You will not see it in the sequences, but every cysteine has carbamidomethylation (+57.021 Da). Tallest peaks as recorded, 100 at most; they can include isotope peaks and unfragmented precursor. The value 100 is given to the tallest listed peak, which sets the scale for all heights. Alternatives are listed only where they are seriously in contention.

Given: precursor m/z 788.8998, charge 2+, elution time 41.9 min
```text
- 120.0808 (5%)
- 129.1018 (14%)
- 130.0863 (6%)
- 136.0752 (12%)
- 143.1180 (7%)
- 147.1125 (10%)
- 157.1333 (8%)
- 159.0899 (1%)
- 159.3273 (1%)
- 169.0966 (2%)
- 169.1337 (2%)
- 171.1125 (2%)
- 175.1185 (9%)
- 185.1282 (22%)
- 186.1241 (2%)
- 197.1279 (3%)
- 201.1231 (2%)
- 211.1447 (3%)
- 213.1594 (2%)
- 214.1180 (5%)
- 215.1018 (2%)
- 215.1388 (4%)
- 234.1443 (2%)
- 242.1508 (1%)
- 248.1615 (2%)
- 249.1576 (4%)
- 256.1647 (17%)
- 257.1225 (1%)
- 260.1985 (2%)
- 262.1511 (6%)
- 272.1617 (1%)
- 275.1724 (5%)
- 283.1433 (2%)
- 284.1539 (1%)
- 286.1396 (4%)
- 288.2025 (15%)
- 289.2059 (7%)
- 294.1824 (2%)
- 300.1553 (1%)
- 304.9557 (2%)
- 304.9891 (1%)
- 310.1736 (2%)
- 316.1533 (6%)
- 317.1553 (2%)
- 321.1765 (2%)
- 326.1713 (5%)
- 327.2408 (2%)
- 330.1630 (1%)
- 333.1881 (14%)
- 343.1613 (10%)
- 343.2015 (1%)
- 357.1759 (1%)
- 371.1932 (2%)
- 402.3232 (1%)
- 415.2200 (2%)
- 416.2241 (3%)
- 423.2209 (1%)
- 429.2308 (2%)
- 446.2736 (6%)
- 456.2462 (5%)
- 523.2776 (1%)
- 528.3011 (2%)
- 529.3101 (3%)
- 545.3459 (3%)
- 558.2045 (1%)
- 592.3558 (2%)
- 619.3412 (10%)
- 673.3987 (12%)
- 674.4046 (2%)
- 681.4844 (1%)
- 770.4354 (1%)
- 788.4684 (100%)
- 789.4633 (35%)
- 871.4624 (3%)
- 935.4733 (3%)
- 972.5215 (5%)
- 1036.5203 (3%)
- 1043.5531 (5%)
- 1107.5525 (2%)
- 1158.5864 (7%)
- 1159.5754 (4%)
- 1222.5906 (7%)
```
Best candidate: LAAVDATM[Oxidation]N[Deamidated]QVLASR - 99%
Error: -4.8 ppm | From protein: Protein disulfide-isomerase A6 (Pdia6, Q3TML0) | Position in protein: 222-236 | Species: Mus musculus | Residues the ladder does not order: L1-A2, M8-N9
Annotation: 175.1185: y1, 262.1511: y2, 333.1881: y3, 446.2736: y4, 545.3459: y5, 673.3987: y6, 935.4733: y8, 1036.5203: y9, 1107.5525: y10, 1222.5906: y11, 185.1282: b2, 256.1647: b3, 871.4624: y8-CH4SO, 1043.5531: y10-CH4SO, 523.2776: b6-H2O, 157.1333: a2, 242.1508: int(AAV), 272.1617: int(LAS), 286.1396: int(AVD), 343.1613: int(N[Deamidated]QV), 357.1759: int(AAVD), 456.2462: int(N[Deamidated]QVL), 674.4046: y6 iso1

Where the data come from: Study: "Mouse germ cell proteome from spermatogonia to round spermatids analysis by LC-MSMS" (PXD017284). The material is from Mus musculus. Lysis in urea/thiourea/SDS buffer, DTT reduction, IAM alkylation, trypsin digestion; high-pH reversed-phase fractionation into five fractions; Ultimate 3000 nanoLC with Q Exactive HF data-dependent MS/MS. The protease used was trypsin. Note that the data were acquired on Q Exactive HF with HCD fragmentation.